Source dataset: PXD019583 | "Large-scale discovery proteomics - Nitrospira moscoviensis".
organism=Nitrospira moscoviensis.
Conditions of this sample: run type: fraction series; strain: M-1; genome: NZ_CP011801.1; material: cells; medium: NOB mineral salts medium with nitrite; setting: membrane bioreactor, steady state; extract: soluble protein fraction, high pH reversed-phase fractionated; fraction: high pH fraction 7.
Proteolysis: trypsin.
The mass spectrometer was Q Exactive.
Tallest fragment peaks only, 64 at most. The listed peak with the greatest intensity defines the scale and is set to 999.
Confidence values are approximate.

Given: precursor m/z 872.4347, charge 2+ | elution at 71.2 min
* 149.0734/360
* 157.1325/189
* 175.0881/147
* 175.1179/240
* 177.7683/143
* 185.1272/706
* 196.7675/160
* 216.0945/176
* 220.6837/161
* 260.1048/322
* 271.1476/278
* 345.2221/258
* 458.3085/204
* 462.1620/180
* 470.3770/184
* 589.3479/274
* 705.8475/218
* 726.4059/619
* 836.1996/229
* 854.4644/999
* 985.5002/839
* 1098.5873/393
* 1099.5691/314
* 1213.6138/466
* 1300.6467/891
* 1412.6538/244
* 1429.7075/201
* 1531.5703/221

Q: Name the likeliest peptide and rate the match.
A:
- IAMQSDLMGAHMLGIR - 99%

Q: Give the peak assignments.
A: 854.4644 y8 | 1300.6467 y12 | 985.5002 y9 | 185.1272 b2 | 726.4059 y6 | 1213.6138 y11 | 1098.5873 y10 | 260.1048 int MQ | 589.3479 y5 | 345.2221 y3 | 175.1179 y1 | 705.8475 y13-H2O(2+) | 458.3085 y4 | 157.1325 a2 | 462.1620 int MQSD